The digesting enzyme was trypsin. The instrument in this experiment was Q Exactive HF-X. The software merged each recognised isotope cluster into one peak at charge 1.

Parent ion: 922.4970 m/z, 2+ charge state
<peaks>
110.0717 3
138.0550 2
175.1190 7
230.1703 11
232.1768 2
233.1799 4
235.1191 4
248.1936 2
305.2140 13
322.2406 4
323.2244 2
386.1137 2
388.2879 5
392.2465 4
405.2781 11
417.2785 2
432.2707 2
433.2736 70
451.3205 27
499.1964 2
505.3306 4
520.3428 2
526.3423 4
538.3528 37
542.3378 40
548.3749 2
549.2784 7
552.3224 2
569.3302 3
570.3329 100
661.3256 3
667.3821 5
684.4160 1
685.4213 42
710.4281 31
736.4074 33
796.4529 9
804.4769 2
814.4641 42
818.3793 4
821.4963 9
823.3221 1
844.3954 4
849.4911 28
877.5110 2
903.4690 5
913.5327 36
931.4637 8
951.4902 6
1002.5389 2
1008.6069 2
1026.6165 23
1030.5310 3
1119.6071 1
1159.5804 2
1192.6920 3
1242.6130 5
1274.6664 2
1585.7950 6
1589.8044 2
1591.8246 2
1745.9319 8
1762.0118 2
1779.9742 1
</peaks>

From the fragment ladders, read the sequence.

A precursor at m/z 922.4970 with charge 2+ means a neutral mass of 1842.979 Da.

From a start of water plus a proton (19.018), the y ions read from the C-terminal end:
y1 451.3205: +432.3027 = K(+304.21)
y2 538.3528: +87.0323 = S
y3 685.4213: +147.0685 = F
y4 814.4641: +129.0428 = E
y5 913.5327: +99.0686 = V
y6 1026.6165: +113.0838 = L/I
y? 1274.6664: +248.0499 = a stretch that the mass alone does not identify
Remainder from the last y ion to MH+: 569.32 = tentatively H + Q, after taking off the terminal +304.21, order unknown

b fragments, read from the N-terminus, starting with one proton (1.007):
b1 433.2736: +432.2663 = Q with the terminal +304.21
b2 570.3329: +137.0593 = H
b3 667.3821: +97.0492 = P
b4 818.3793: +150.9972 = C(+47.98)
b5 931.4637: +113.0844 = L/I
b6 1030.5310: +99.0673 = V
b7 1159.5804: +129.0494 = E
Spacing between the final b ion and MH+ minus water: 666.40 = a stretch that the mass alone does not identify

Assigned peptide [+304.2071]-QHPC[+47.9847]LVEFSK[+304.2071], theoretical mass 1842.980 Da. Caveat: nothing in these steps tells L from I.

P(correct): 90%
Ions assigned: y1 (451.3205) | y2 (538.3528) | y3 (685.4213) | y4 (814.4641) | y5 (913.5327) | y6 (1026.6165) | y8 (1274.6664) | b1 (433.2736) | b2 (570.3329) | b3 (667.3821) | b4 (818.3793) | b5 (931.4637) | b6 (1030.5310) | b7 (1159.5804) | y2-18 (520.3428) | y4-18 (796.4529) | y6-18 (1008.6069) | b2-18 (552.3224) | a1 (405.2781) | a2 (542.3378) | a5 (903.4690) | a6 (1002.5389) | int HP (235.1191) | int HPC[+47.9847] (386.1137) | int HPC[+47.9847]L (499.1964) | immonium H (110.0717) | cleaved tag (305.2140)